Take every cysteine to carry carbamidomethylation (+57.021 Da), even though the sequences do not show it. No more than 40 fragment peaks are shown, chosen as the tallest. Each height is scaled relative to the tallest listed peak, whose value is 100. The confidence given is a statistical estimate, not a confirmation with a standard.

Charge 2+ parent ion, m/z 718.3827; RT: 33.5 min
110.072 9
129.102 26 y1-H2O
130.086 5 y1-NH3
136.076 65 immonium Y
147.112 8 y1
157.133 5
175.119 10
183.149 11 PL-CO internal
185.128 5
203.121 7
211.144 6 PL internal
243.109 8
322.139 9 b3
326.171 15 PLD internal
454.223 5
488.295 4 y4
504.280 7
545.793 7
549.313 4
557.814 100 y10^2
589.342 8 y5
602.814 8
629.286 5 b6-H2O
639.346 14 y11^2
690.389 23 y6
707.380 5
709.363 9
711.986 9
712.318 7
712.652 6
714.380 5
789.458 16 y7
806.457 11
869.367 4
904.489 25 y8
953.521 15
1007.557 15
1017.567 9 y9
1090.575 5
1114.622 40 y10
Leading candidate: TGYPLDVTTGQRK [very high]
Calculated mass: 1434.7467 Da | Error: +2.9 ppm | Residues the ladder does not order: T1-G2, G10-R12

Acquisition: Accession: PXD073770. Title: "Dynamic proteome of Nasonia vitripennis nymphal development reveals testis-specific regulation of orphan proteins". Species of origin: Nasonia vitripennis. The digest was prepared with trypsin. Spectrometer: Q Exactive HF.